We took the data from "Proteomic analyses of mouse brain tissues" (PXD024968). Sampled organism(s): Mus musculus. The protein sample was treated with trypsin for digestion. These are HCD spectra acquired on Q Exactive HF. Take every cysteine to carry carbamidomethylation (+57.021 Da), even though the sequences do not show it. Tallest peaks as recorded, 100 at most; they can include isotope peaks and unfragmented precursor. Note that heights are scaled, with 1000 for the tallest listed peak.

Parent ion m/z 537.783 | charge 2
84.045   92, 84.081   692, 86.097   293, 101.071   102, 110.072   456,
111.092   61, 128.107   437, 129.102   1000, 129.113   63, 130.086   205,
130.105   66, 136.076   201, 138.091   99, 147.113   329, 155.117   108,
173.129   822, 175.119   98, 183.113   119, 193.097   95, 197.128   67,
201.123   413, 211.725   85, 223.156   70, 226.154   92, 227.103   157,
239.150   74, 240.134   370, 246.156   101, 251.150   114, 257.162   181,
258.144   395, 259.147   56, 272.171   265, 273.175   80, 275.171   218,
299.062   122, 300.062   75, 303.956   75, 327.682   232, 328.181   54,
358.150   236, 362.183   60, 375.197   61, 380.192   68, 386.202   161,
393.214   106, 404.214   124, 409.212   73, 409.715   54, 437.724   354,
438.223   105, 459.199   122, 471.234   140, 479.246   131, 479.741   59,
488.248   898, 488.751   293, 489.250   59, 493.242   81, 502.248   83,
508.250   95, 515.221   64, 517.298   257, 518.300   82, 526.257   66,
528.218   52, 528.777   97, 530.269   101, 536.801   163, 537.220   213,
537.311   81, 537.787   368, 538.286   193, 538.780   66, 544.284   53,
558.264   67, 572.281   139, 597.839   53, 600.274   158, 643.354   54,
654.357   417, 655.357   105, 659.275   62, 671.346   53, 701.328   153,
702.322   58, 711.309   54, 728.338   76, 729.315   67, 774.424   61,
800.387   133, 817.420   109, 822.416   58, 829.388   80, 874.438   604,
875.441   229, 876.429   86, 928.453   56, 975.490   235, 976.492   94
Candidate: VTGYHLEQK
Est. probability: 0.99
PTMs: none
Chemical formula: C48H75N13O15
Intensity explained: 71%
Bonds covered: 8 of 8
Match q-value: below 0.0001
Protein match: Titin (Ttn, A2ASS6)
Protein positions: 26325-26333
Taxon: Mus musculus
Measured neutral mass: 1073.551 Da
Residues the ladder does not order: none
Matched peaks:
84.045 → Imm-E-H2O
84.081 → Imm-K-NH3
86.097 → Imm-L/I
101.071 → Imm-Q
110.072 → Imm-H
129.102 → y1-H2O
130.086 → y1-NH3
130.105 → y1-H2O isotope
136.076 → Imm-Y
147.113 → y1
173.129 → a2
183.113 → b2-H2O
201.123 → b2
223.156 → HL-CO internal
240.134 → b3-H2O
251.150 → HL internal
257.162 → y2-H2O
258.144 → b3
259.147 → b3 isotope
275.171 → y2
327.682 → y5++
328.181 → y5++ isotope
358.150 → GYH internal
362.183 → HLE-H2O internal
380.192 → HLE internal
386.202 → y3-H2O
404.214 → y3
409.212 → y6++
409.715 → y6++ isotope
437.724 → y7++
438.223 → y7++ isotope
459.199 → TGYH internal
471.234 → GYHL internal
479.246 → y8-H2O++
488.248 → y8++
488.751 → y8++ isotope
489.250 → y8++ 2nd isotope
508.250 → HLEQ internal
517.298 → y4
518.300 → y4 isotope
528.777 → p-H2O++
530.269 → a5
558.264 → b5
643.354 → a6
654.357 → y5
655.357 → y5 isotope
671.346 → b6
800.387 → b7
817.420 → y6
874.438 → y7
875.441 → y7 isotope
928.453 → b8
975.490 → y8
976.492 → y8 isotope